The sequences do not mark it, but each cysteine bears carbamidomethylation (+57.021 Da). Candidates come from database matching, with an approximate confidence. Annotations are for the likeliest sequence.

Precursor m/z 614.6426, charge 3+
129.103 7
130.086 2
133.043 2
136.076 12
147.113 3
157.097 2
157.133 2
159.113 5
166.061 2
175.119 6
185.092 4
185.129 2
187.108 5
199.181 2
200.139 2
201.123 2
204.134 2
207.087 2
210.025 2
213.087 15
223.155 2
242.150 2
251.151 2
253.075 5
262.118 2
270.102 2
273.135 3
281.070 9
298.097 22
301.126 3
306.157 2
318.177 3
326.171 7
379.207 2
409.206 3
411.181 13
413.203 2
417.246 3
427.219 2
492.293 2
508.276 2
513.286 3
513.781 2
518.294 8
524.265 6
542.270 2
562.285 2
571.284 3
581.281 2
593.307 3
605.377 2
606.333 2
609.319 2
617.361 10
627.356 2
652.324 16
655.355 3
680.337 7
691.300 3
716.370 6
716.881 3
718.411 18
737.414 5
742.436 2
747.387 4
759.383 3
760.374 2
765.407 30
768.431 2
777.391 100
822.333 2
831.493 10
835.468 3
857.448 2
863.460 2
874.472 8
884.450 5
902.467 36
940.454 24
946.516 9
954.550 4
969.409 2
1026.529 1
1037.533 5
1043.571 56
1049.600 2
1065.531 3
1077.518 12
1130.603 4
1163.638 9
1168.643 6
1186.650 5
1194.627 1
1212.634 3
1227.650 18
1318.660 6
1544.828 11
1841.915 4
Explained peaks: 175.119: y1 | 593.307: y5 | 680.337: y6 | 777.391: y7 | 940.454: y8 | 1077.518: y9 | 1318.660: y12 | 716.370: y13++ | 1544.828: y14 | 298.097: b2 | 411.181: b3 | 524.265: b4 | 581.281: b5 | 652.324: b6 | 765.407: b7 | 902.467: b8 | 1065.531: b9 | 759.383: y7-H2O | 884.450: b8-H2O | 133.043: a1 | 270.102: a2 | 737.414: a7 | 874.472: a8 | 1037.533: a9 | 1841.915: precursor | 157.097: internal PS-CO | 157.133: internal AL-CO | 185.092: internal PS | 185.129: internal AL | 201.123: internal LS | 223.155: internal HI-CO | 242.150: internal IGA | 251.151: internal HI | 379.207: internal GALH | 136.076: Imm-Y
Match: CHIIGALHYPSSMLSR
Certainty: confident, 99%
PTMs: only the fixed ones | Molecular formula: C80H128N24O22S2 | Monoisotopic mass: 1840.9076 Da | Bond coverage: 11 of 15 | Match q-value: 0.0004 | Measured neutral mass: 1840.906 Da | Stretches of unproven order: C1-H2, S12-S15

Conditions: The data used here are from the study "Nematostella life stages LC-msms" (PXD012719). In terms of species, the sample is from Nematostella vectensis. Cleaved with trypsin. These spectra were measured on Q Exactive. Multiply charged fragments may be listed at their singly charged m/z, since the data were charge-deconvoluted.